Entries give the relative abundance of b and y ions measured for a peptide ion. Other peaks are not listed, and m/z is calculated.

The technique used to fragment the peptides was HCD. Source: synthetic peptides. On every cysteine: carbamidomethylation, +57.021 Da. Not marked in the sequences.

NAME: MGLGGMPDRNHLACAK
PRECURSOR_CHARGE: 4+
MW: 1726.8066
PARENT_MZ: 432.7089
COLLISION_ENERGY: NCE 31
idx  ProductMz  Abund  Ion
1  147.113  138  y1
2  189.069  137  b2
3  218.150  100  y2
4  350.184  9  y6^2+
5  378.181  164  y3
6  394.533  74  y10^3+
7  416.196  17  b5
8  438.213  14  y11^3+
9  449.218  270  y4
10  476.227  87  y13^3+
11  485.256  93  y8^2+
12  513.922  33  y14^3+
13  542.769  30  y9^2+
14  562.302  114  y5
15  591.296  721  y10^2+
16  656.816  61  y11^2+
17  685.327  137  y12^2+
18  699.361  13  y6
19  713.838  999  y13^2+
20  1181.584  12  y10

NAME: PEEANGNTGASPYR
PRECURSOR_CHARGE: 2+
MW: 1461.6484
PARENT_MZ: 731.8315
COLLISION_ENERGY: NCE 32
idx  ProductMz  Abund  Ion
1  175.119  250  y1
2  227.103  999  b2
3  338.182  68  y2
4  356.145  575  b3
5  427.182  296  b4
6  435.235  349  y3
7  522.267  220  y4
8  650.326  432  y6
9  751.373  450  y7
10  865.416  260  y8
11  922.438  591  y9
12  1036.481  717  y10
13  1107.518  553  y11
14  1236.560  639  y12
15  1365.603  219  y13

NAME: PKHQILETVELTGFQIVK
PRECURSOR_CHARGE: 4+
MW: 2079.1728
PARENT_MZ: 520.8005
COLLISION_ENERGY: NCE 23
idx  ProductMz  Abund  Ion
1  147.113  62  y1
2  226.155  10  b2
3  246.181  34  y2
4  302.682  12  b5^2+
5  317.700  7  y5^2+
6  346.211  39  y6^2+
7  359.224  19  b6^2+
8  359.265  17  y3
9  392.552  37  b10^3+
10  396.734  195  y7^2+
11  423.745  13  b7^2+
12  430.247  12  b11^3+
13  453.276  61  y8^2+
14  463.929  107  b12^3+
15  474.269  96  b8^2+
16  482.937  8  b13^3+
17  487.324  58  y4
18  517.798  11  y9^2+
19  523.803  235  b9^2+
20  574.646  20  b15^3+
21  588.325  999  b10^2+
22  604.357  14  b5
23  612.340  19  b16^3+
24  634.392  125  y5
25  644.867  477  b11^2+
26  645.363  265  b17^3+
27  691.414  489  y6
28  695.390  62  b12^2+
29  723.901  79  b13^2+
30  792.461  290  y7
31  797.435  11  b14^2+
32  846.483  14  b7
33  861.465  52  b15^2+
34  905.545  75  y8
35  918.007  20  b16^2+
36  1034.588  19  y9

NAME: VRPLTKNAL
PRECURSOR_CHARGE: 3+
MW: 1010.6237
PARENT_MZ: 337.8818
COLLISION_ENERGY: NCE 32
idx  ProductMz  Abund  Ion
1  128.592  27  b2^2+
2  132.102  610  y1
3  203.139  157  y2
4  256.177  999  b2
5  284.184  21  b5^2+
6  317.182  97  y3
7  353.230  186  b3
8  378.734  27  y7^2+
9  405.253  380  b7^2+
10  440.772  157  b8^2+
11  445.277  304  y4
12  456.785  76  y8^2+
13  466.314  637  b4
14  546.325  218  y5
15  567.361  428  b5
16  659.409  44  y6
17  695.456  456  b6
18  809.499  49  b7

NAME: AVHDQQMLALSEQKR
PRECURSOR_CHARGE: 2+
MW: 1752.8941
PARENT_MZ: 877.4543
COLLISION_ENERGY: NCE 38
idx  ProductMz  Abund  Ion
1  175.119  594  y1
2  308.172  766  b3
3  423.199  419  b4
4  431.272  393  y3
5  760.431  505  y6
6  831.468  471  y7
7  944.552  999  y8
8  1075.593  601  y9
9  1203.651  380  y10
10  1331.710  621  y11
11  1446.737  814  y12

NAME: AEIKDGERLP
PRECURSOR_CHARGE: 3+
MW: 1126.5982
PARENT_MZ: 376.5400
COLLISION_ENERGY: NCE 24
idx  ProductMz  Abund  Ion
1  116.071  148  y1
2  201.087  288  b2
3  407.725  513  y7^2+
4  450.233  95  b8^2+
5  464.267  999  y8^2+
6  528.788  373  y9^2+
7  571.320  140  y5
8  686.347  590  y6
9  814.442  111  y7

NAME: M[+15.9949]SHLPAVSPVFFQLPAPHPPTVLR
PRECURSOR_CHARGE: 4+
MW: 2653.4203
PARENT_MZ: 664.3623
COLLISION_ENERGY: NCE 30
idx  ProductMz  Abund  Ion
1  175.119  96  y1
2  341.716  87  y6^2+
3  362.214  35  y10^3+
4  372.134  114  b3
5  410.245  51  y7^2+
6  420.208  93  b8^2+
7  458.772  445  y8^2+
8  468.734  288  b9^2+
9  485.218  410  b4
10  494.290  99  y9^2+
11  518.268  106  b10^2+
12  542.817  999  y10^2+
13  585.372  124  y5
14  591.802  111  b11^2+
15  599.359  488  y11^2+
16  606.014  260  y16^3+
17  653.308  237  b6
18  663.388  248  y12^2+
19  682.425  902  y6
20  736.922  589  y13^2+
21  752.376  421  b7
22  810.456  733  y14^2+
23  819.484  47  y7
24  839.408  528  b8
25  859.991  175  y15^2+
26  908.517  276  y16^2+
27  916.536  302  y8
28  987.573  48  y9
29  1035.529  312  b10
30  1035.535  312  b19^2+
31  1084.626  649  y10
32  1085.612  344  y20^2+
33  1182.598  41  b11
34  1197.710  54  y11

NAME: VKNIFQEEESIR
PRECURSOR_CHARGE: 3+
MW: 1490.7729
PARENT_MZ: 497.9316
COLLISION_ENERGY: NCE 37
idx  ProductMz  Abund  Ion
1  175.119  721  y1
2  188.121  9  y3^2+
3  228.171  273  b2
4  288.203  199  y2
5  301.687  12  b5^2+
6  342.214  300  b3
7  365.716  8  b6^2+
8  375.235  899  y3
9  445.714  6  y7^2+
10  455.298  221  b4
11  504.278  999  y4
12  602.366  106  b5
13  633.320  802  y5
14  696.859  21  y11^2+
15  730.425  32  b6
16  762.363  730  y6
17  859.467  20  b7
18  890.421  159  y7
19  1037.490  95  y8
20  1150.574  25  y9
21  1264.617  22  y10